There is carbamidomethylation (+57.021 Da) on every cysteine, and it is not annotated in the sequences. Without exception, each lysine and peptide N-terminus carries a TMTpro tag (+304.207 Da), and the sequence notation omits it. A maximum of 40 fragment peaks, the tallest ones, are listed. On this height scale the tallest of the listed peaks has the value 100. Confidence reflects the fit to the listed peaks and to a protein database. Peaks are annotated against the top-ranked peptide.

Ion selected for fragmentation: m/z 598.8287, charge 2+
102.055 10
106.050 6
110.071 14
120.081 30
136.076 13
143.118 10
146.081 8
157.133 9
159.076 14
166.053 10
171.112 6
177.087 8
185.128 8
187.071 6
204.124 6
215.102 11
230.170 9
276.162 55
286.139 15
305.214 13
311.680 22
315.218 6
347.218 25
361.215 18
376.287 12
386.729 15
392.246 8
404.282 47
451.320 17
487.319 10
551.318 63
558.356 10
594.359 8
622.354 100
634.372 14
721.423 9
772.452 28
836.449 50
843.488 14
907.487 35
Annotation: {"106.050": "y1 +S", "177.087": "y2 +A", "404.282": "b1 +V", "551.318": "b2 +M[+15.9949]", "622.354": "b3 +A", "721.423": "b4 +V", "836.449": "b5 +D", "907.487": "b6 +A", "159.076": "y2-H2O", "487.319": "b2-CH4SO", "558.356": "b3-CH4SO", "772.452": "b5-CH4SO", "843.488": "b6-CH4SO", "376.287": "a1", "594.359": "a3", "143.118": "int AV-CO", "157.133": "int AL-CO", "171.112": "int AV", "185.128": "int AL", "187.071": "int DA", "215.102": "int VD", "286.139": "int AVD", "305.214": "tag ion"}
Candidates: {"VM[+15.9949]AVDALAS": 0.99}
PTMs: oxidation on M2; Chemical formula: C45[13C]7H90N10[15N]2O17S; Calculated mass: 1195.6443 Da; Share of listed intensity explained: 64%; Measured neutral mass: 1195.643 Da; Order not fixed by the main ion series: none

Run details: Organism(s): Homo sapiens. Sample details: strain: PC3; fraction: 5. Protease: trypsin. Acquired on Q Exactive with HCD.